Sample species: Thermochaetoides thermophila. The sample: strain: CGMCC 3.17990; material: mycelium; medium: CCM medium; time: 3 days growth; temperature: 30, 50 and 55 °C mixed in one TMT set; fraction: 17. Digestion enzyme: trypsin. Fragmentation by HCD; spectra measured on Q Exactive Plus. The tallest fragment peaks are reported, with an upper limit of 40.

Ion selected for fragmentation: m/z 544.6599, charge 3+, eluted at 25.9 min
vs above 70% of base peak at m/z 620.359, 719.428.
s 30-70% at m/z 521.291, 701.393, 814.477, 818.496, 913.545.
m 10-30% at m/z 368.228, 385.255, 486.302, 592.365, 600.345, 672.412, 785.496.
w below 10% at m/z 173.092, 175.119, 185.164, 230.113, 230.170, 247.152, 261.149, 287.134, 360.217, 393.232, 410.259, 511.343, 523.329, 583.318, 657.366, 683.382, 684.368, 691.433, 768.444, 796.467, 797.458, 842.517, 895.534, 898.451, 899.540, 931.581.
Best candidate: [+229.1629]-YQVVVLTNTPLR
Conf.: very strong, 99%
Competing matches: none close
Molecular formula: C72[13C]4H127N18[15N]O20
Calculated monoisotopic mass: 1630.9609 Da
Mass error: -1.9 ppm
Species: Chaetomium thermophilum
Peak identities:
y1: 175.119
intact tag: 230.170
y3-NH3: 368.228
y3: 385.255
b1: 393.232
y4: 486.302
b2: 521.291
y5-NH3: 583.318
a3: 592.365
y5: 600.345
b3: 620.359
y6-H2O: 683.382
y6-NH3: 684.368
a4: 691.433
y6: 701.393
b4: 719.428
y7-H2O: 796.467
y7: 814.477
b5: 818.496
y8-H2O: 895.534
y8: 913.545
b6: 931.581